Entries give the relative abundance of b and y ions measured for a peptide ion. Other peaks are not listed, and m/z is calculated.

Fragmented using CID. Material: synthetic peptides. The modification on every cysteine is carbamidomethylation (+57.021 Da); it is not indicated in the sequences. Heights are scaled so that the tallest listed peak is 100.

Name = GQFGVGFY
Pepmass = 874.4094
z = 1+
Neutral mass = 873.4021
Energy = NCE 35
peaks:
329.15,2% <y2+>;
333.16,7% <b3+>;
386.17,3% <y3+>;
390.18,3% <b4+>;
485.24,5% <y4+>;
489.25,36% <b5+>;
542.26,13% <y5+>;
546.27,14% <b6+>;
689.33,56% <y6+>;
693.34,100% <b7+>
//

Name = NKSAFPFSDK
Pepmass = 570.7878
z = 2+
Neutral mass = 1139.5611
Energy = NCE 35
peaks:
243.15,1% <b2+>;
262.14,5% <y2+>;
330.18,13% <b3+>;
349.17,13% <y3+>;
401.21,17% <b4+>;
449.72,1% <y8++>;
496.24,9% <y4+>;
497.74,3% <b9++>;
513.77,56% <y9++>;
548.28,57% <b5+>;
593.29,100% <y5+>;
645.34,3% <b6+>;
740.36,38% <y6+>;
792.40,8% <b7+>;
811.40,65% <y7+>;
879.44,5% <b8+>;
898.43,20% <y8+>;
994.46,10% <b9+>;
1026.53,2% <y9+>
//

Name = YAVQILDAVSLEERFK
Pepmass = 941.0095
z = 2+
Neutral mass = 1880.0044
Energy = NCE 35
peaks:
294.18,2% <y2+>;
334.18,4% <b3+>;
450.28,10% <y3+>;
462.23,9% <b4+>;
504.28,2% <y8++>;
539.80,2% <y9++>;
575.32,16% <b5+>;
579.32,25% <y4+>;
597.31,1% <y10++>;
653.85,3% <y11++>;
688.40,10% <b6+>;
708.37,26% <y5+>;
710.40,6% <y12++>;
774.43,26% <y13++>;
794.42,6% <b14++>;
803.43,23% <b7+>;
821.45,21% <y6+>;
823.96,46% <y14++>;
859.48,8% <y15++>;
867.96,3% <b15++>;
874.47,15% <b8+>;
908.48,100% <y7+>;
973.54,11% <b9+>;
1007.55,39% <y8+>;
1060.57,6% <b10+>;
1078.59,100% <y9+>;
1173.65,3% <b11+>;
1193.62,70% <y10+>;
1302.69,4% <b12+>;
1306.70,79% <y11+>;
1419.78,30% <y12+>;
1431.74,2% <b13+>;
1547.84,7% <y13+>;
1587.84,6% <b14+>;
1646.91,2% <y14+>;
1734.91,4% <b15+>
//

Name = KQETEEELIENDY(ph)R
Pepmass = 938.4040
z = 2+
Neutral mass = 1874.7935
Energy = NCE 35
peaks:
386.20,2% <b3+>;
418.15,37% <y2+>;
487.25,2% <b4+>;
501.72,1% <y7++>;
533.18,4% <y3+>;
566.24,1% <y8++>;
615.30,2% <b10++>;
616.29,4% <b5+>;
630.76,2% <y9++>;
647.22,14% <y4+>;
695.28,3% <y10++>;
745.34,7% <b6+>;
745.81,3% <y11++>;
776.26,19% <y5+>;
810.33,5% <y12++>;
851.35,5% <b13++>;
874.38,45% <b7+>;
889.35,100% <y6+>;
987.46,13% <b8+>;
1002.43,22% <y7+>;
1100.55,27% <b9+>;
1131.47,11% <y8+>;
1229.59,14% <b10+>;
1260.51,9% <y9+>;
1343.63,4% <b11+>;
1389.56,3% <y10+>;
1458.66,25% <b12+>;
1490.60,11% <y11+>;
1619.65,5% <y12+>
//

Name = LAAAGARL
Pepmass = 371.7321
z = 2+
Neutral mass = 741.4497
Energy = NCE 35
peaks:
132.10,1% <y1+>;
185.13,46% <b2+>;
256.17,20% <b3+>;
279.67,10% <y6++>;
288.20,2% <y2+>;
306.18,7% <b7++>;
315.19,3% <y7++>;
327.20,27% <b4+>;
359.24,7% <y3+>;
384.22,2% <b5+>;
416.26,47% <y4+>;
455.26,2% <b6+>;
487.30,26% <y5+>;
558.34,100% <y6+>;
611.36,3% <b7+>;
629.37,8% <y7+>
//

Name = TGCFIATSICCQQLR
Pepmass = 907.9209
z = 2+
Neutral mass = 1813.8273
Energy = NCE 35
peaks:
288.20,5% <y2+>;
416.26,8% <y3+>;
466.18,11% <b4+>;
489.24,3% <y7++>;
532.75,5% <y8++>;
544.32,13% <y4+>;
579.26,29% <b5+>;
583.28,5% <y9++>;
618.79,8% <y10++>;
650.30,18% <b6+>;
675.34,3% <y11++>;
704.35,24% <y5+>;
748.87,5% <y12++>;
751.34,16% <b7+>;
828.89,11% <y13++>;
838.38,13% <b8+>;
857.40,3% <y14++>;
864.38,100% <y6+>;
951.46,5% <b9+>;
977.47,29% <y7+>;
1064.50,50% <y8+>;
1111.49,8% <b10+>;
1165.55,55% <y9+>;
1236.58,71% <y10+>;
1271.52,5% <b11+>;
1349.67,13% <y11+>;
1399.58,8% <b12+>;
1496.73,5% <y12+>;
1527.64,5% <b13+>;
1640.72,11% <b14+>
//

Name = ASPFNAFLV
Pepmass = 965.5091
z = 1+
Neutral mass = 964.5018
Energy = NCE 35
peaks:
517.24,5% <b5+>;
563.32,3% <y5+>;
588.28,11% <b6+>;
735.35,43% <b7+>;
807.44,76% <y7+>;
848.43,100% <b8+>;
894.47,3% <y8+>
//